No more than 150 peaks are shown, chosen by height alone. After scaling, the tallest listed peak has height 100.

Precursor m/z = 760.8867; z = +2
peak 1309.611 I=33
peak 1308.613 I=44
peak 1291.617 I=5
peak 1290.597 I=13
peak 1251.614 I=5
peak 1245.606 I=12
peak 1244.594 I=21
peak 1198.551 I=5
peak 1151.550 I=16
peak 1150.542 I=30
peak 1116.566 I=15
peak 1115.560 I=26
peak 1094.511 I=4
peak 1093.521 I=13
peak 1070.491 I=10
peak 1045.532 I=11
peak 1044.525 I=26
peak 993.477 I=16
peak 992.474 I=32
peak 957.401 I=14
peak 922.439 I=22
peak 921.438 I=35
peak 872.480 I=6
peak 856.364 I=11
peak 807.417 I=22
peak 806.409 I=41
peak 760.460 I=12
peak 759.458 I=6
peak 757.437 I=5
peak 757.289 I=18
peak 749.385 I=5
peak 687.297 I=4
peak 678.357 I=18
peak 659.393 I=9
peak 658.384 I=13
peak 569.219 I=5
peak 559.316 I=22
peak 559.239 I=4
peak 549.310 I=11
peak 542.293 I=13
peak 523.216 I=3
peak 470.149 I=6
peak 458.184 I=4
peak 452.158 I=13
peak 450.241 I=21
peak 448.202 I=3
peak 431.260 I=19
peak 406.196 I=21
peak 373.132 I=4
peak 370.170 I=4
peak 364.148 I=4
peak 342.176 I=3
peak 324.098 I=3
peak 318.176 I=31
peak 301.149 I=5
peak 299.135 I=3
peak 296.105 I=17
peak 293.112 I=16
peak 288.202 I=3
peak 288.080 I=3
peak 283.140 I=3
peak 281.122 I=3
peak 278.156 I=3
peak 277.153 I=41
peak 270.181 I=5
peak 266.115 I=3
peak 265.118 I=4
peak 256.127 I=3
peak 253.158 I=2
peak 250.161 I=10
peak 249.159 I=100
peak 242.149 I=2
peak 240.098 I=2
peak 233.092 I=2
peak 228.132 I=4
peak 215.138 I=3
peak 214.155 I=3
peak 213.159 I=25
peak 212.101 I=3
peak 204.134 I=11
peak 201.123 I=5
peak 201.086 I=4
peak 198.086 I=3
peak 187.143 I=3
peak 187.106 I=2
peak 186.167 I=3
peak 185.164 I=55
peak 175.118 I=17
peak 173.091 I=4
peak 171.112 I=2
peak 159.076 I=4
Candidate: VIGTGTADGAEVGFAR (99%)
Modifications: none; Monoisotopic mass: 1519.7631 Da; Neutral mass: 1519.759 Da
Annotated peaks: a2 = 185.164, y14 = 1308.613, y8 = 806.409, y9 = 921.438, y14 M+1 = 1309.611, y10 = 992.474, y12 = 1150.542, b2 = 213.159, y8 M+1 = 807.417, y9 M+1 = 922.439, y4 = 450.241, y6 = 678.357, y1 = 175.118, y12 M+1 = 1151.550, y10 M+1 = 993.477, y14-18 = 1290.597, y11 = 1093.521, y5 = 549.310, b3 = 270.181, y7 = 749.385, int(DGAE) = 373.132, a2 M+1 = 186.167

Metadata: Enzyme used for proteolysis: trypsin. Spectrometer: Q Exactive.